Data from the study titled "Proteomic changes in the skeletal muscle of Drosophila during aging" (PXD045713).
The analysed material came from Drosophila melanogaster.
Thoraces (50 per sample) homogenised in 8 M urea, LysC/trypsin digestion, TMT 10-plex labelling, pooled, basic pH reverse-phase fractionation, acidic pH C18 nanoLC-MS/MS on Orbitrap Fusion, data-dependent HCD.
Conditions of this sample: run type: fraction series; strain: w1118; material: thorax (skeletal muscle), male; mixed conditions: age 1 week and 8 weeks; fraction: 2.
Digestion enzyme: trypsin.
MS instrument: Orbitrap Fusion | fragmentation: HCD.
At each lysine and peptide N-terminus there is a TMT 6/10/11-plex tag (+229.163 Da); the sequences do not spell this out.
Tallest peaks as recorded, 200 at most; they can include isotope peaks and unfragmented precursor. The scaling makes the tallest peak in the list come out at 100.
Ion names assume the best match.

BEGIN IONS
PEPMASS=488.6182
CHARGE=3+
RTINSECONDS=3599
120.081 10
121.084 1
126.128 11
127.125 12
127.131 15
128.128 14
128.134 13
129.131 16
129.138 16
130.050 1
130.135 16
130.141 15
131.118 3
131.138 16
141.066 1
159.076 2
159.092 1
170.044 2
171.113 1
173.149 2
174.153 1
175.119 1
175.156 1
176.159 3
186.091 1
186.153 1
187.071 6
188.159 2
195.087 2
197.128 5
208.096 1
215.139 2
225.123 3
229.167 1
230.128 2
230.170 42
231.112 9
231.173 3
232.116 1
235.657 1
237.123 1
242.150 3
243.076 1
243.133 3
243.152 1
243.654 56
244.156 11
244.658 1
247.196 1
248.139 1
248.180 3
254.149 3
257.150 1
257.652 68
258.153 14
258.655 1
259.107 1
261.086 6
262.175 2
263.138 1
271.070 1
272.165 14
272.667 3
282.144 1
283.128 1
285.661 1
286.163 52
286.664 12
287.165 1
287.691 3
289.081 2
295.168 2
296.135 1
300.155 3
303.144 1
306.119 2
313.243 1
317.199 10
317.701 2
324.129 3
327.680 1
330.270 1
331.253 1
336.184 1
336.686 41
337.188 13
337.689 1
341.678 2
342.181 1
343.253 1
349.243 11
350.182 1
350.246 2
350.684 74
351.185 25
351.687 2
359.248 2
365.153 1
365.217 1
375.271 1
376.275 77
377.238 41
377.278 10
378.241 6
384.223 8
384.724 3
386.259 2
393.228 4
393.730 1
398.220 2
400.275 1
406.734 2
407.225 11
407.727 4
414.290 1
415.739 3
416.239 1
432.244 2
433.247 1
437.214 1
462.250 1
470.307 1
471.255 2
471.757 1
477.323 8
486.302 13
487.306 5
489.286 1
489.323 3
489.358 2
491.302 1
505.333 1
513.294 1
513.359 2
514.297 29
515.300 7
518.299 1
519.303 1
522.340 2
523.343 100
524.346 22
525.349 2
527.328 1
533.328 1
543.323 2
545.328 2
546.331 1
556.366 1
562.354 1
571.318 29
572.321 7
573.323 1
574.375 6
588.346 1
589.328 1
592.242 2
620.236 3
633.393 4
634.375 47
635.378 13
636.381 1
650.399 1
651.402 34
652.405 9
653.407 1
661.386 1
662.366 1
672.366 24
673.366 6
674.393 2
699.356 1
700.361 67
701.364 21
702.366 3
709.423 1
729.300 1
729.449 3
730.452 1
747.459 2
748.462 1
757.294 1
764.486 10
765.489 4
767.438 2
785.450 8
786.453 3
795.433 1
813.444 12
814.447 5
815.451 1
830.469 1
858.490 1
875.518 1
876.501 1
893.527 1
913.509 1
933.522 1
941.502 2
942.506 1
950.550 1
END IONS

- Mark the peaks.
  imm F 120.08 | imm F isotope 121.08 | reporter 126.13 | reporter 127.13 | reporter 127.13 | reporter 128.13 | reporter 128.13 | reporter 129.13 | reporter 129.14 | reporter 130.14 | reporter 130.14 | reporter 131.14 | internal GE-CO 159.08 | internal GE 187.07 | internal HG 195.09 | internal EL-CO 215.14 | internal EL-H2O 225.12 | cleaved tag 230.17 | cleaved tag isotope 231.17 | internal LQ 242.15 | internal EL 243.13 | internal LQ isotope 243.15 | b2++ 257.65 | b2++ isotope 258.15 | b2++ 2nd isotope 258.66 | y2++ 262.18 | internal GEL-H2O 282.14 | b3++ 286.16 | b3++ isotope 286.66 | b3++ 2nd isotope 287.17 | internal GEL 300.16 | internal HGE-H2O 306.12 | internal HGE 324.13 | b4-H2O++ 341.68 | b4-H2O++ isotope 342.18 | a1 349.24 | a1 isotope 350.25 | b4++ 350.68 | b4++ isotope 351.19 | b4++ 2nd isotope 351.69 | y1-NH3 359.25 | y1 376.28 | b1 377.24 | y1 isotope 377.28 | b1 isotope 378.24 | b5-H2O++ 398.22 | b5++ 407.23 | b5++ isotope 407.73 | internal HGEL 437.21 | b6-H2O++ 462.25 | b6++ 471.26 | b6++ isotope 471.76 | a2 486.30 | a2 isotope 487.31 | y2-H2O 505.33 | b2 514.30 | b2 isotope 515.30 | y2 523.34 | y2 isotope 524.35 | y2 2nd isotope 525.35 | a3 543.32 | b3 571.32 | b3 isotope 572.32 | b3 2nd isotope 573.32 | y3-H2O 633.39 | y3-NH3 634.38 | y3-NH3 isotope 635.38 | y3-NH3 2nd isotope 636.38 | y3 651.40 | y3 isotope 652.41 | y3 2nd isotope 653.41 | a4 672.37 | a4 isotope 673.37 | b4 700.36 | b4 isotope 701.36 | b4 2nd isotope 702.37 | y4-NH3 747.46 | y4-NH3 isotope 748.46 | y4 764.49 | y4 isotope 765.49 | a5 785.45 | a5 isotope 786.45 | b5-H2O 795.43 | b5 813.44 | b5 isotope 814.45 | b5 2nd isotope 815.45 | y5-H2O 875.52 | y5-NH3 876.50 | y5 893.53 | a6 913.51 | y6-NH3 933.52 | b6 941.50 | b6 isotope 942.51 | y6 950.55

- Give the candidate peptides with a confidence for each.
  FHGELQFK
P(correct): 99%

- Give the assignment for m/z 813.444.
  m/z 813.444 is labelled b5, which refers to the first 5 residues (FHGEL), charge 1+.

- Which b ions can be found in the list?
  b1, b2, b3, b4, b5 and b6.

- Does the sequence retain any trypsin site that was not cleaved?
  No.